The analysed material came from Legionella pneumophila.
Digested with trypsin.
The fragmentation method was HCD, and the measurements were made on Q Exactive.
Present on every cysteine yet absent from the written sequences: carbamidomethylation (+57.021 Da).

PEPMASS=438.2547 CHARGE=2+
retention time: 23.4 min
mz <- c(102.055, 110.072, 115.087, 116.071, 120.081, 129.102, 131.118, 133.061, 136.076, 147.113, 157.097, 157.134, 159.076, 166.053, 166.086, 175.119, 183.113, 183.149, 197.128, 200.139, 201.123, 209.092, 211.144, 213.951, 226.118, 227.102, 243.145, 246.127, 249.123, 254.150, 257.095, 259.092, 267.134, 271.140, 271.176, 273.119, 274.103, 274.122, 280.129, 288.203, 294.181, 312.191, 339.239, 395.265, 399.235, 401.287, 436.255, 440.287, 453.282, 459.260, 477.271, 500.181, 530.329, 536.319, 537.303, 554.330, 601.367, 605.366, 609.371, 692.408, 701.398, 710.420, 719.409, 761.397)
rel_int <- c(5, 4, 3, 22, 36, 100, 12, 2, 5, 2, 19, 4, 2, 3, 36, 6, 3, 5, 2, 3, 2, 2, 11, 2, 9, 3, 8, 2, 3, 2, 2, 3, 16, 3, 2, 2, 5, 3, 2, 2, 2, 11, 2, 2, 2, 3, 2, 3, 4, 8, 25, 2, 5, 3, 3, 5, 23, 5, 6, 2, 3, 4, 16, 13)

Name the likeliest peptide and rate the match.
GVNKPLTF (confident, 98%)

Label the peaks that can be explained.
120.081: immonium F
129.102: a2
157.097: b2
166.086: y1
183.149: PL-CO internal
211.144: PL internal
243.145: a3
249.123: y2-H2O
267.134: y2
271.140: b3
294.181: y5-H2O^2
312.191: PLT internal
339.239: KPL internal
399.235: b4
440.287: KPLT internal
453.282: NKPL internal
459.260: y4-H2O
477.271: y4
605.366: y5
609.371: b6
692.408: b7-H2O
701.398: y6-H2O
710.420: b7
719.409: y6

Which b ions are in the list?
b2, b3, b4, b6 and b7.

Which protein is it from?
S41 family peptidase (JBJ86_08450, A0A130SFW9), residues 176 to 183; number of other genes with the same peptide: 4.

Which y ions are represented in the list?
y1, y2, y4, y5 and y6.

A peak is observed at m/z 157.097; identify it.
m/z 157.097 is assigned as b2, that is, the first 2 residues (GV), charge 1+.